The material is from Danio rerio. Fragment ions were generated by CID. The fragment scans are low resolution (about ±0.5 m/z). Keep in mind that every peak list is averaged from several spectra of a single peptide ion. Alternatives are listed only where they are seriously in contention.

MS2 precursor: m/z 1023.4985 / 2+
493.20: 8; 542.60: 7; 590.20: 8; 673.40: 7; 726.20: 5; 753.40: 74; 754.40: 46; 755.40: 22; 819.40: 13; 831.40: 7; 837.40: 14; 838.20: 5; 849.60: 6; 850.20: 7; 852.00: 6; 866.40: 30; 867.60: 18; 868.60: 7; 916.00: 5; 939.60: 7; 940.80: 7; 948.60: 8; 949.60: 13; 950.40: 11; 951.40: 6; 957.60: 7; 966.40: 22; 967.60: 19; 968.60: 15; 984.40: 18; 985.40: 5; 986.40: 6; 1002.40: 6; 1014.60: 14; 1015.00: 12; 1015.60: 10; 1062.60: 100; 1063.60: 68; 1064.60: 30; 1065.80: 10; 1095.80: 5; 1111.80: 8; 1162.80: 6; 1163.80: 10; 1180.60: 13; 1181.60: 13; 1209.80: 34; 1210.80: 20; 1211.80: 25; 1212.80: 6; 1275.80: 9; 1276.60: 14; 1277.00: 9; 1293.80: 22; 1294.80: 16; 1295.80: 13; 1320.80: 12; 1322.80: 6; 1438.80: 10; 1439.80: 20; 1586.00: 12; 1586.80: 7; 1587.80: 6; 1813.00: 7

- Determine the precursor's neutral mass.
  Using (m/z − 1.00728) × 2, the mass is 2044.982 Da.

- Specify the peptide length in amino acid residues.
  17 residues.

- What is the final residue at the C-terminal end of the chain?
  Lysine [K].

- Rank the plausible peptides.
  MPTMFTQFPVLPYC[Carbamidomethyl]VSK
Confidence: 0.99
Alternatives: nothing close

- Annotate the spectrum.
  y4 493.20
b5-H2O 590.20
y6 753.40
y6 isotope 754.40
b7-H2O 819.40
b7 837.40
y7-NH3 849.60
y7 866.40
y7 isotope 867.60
y8-NH3 948.60
b8-H2O 966.40
b8 984.40
b8 isotope 985.40
parent-H2O++ 1014.60
y9 1062.60
y9 isotope 1063.60
b10 1180.60
y10 1209.80
y10 isotope 1210.80
b11-NH3 1276.60
b11 1293.80
b11 isotope 1294.80
y12 1438.80
y13 1586.00
y13 isotope 1586.80
b15 1813.00